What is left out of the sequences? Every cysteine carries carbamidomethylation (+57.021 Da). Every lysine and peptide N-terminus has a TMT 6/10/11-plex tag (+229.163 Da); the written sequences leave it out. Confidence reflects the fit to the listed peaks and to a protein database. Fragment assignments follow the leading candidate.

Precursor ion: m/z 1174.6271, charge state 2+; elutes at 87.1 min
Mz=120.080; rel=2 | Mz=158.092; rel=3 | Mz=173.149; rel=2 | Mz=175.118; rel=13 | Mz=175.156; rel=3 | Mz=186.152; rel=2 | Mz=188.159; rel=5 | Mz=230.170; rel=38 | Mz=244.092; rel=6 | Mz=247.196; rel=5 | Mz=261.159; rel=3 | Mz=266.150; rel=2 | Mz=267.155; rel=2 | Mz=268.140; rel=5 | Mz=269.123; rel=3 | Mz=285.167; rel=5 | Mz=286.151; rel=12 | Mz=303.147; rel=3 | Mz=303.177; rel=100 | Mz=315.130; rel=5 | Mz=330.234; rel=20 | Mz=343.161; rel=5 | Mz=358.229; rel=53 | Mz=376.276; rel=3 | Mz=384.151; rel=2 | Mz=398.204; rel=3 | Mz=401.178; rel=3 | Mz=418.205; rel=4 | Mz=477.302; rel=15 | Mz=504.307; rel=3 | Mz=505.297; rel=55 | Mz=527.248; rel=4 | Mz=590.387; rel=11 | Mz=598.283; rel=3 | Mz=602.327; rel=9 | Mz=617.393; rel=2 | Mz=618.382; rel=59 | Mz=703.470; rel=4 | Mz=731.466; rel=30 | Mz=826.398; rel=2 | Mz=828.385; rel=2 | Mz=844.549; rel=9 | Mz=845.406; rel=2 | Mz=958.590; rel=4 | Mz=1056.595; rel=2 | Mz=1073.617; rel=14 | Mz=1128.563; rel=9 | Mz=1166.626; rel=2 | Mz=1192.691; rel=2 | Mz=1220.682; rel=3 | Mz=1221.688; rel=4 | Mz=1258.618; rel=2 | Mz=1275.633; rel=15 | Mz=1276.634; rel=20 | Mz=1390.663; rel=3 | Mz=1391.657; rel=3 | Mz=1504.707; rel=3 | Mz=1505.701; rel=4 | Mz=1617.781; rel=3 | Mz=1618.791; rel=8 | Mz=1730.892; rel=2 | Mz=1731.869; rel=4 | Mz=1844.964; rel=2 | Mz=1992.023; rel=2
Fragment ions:
| m/z | ion |
|---|---|
| 175.12 | y1 |
| 303.18 | y2 |
| 418.21 | y3 |
| 602.33 | y5 |
| 845.41 | y7 |
| 1128.56 | y10 |
| 1275.63 | y11 |
| 1390.66 | y12 |
| 1504.71 | y13 |
| 1617.78 | y14 |
| 358.23 | b1 |
| 505.30 | b2 |
| 618.38 | b3 |
| 731.47 | b4 |
| 844.55 | b5 |
| 958.59 | b6 |
| 1073.62 | b7 |
| 1220.68 | b8 |
| 158.09 | y1-NH3 |
| 285.17 | y2-H2O |
| 286.15 | y2-NH3 |
| 401.18 | y3-NH3 |
| 828.39 | y7-NH3 |
| 1258.62 | y11-NH3 |
| 1056.60 | b7-NH3 |
| 330.23 | a1 |
| 477.30 | a2 |
| 590.39 | a3 |
| 703.47 | a4 |
| 1192.69 | a8 |
| 244.09 | int NE |
| 261.16 | int FL |
| 315.13 | int NEA |
| 343.16 | int LND |
| 398.20 | int PSVN |
| 527.25 | int PSVNE |
| 598.28 | int PSVNEA |
| 120.08 | imm. F |
| 230.17 | intact tag |
| 1276.63 | y11 isotope |
| 1391.66 | y12 isotope |
| 1505.70 | y13 isotope |
Peptide call: QFLILNDFPSVNEAIDQR - 99%
Error: +0.9 ppm | Intensity explained: 89% | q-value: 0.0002 | Order taken from the database: P9-V11, N12-E13, A14-I15

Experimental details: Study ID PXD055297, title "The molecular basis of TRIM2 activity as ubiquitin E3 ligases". Species in the dataset: Homo sapiens and Mus musculus. Experimental condition: method: TMT isobaric labelling, high pH reversed-phase fractionation, nanoLC-MS/MS DDA; fraction: fraction 3. Proteolysis: trypsin. Fragmentation by HCD.